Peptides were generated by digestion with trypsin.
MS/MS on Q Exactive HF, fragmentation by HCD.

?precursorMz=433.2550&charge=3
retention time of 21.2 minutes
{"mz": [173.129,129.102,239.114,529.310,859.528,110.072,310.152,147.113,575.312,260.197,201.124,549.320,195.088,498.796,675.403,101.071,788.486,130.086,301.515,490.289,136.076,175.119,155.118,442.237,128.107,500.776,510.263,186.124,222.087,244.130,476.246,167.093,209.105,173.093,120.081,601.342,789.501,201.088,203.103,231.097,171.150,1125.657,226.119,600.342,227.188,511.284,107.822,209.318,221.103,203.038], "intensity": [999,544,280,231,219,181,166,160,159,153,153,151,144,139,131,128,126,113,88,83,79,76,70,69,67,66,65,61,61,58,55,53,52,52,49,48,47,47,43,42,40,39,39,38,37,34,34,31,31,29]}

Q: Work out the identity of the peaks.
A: {"y1": 147.113, "y2": 260.197, "y4": 490.289, "y6": 675.403, "y7": 788.486, "y8": 859.528, "y9++": 498.796, "y10++": 549.320, "b2": 201.124, "b5": 510.263, "y1-H2O": 129.102, "y1-NH3": 130.086, "a2": 173.129, "GK internal": 186.124, "TE-CO internal": 203.103, "HA internal": 209.105, "TH-H2O internal": 221.103, "TE internal": 231.097, "TH internal": 239.114, "THA internal": 310.152, "imm H": 110.072}

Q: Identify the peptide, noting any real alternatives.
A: TVTHALGKTEIK
Probability correct: 99%

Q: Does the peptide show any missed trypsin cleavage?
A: 1, C-terminal to K8.

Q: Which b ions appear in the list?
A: b2 and b5.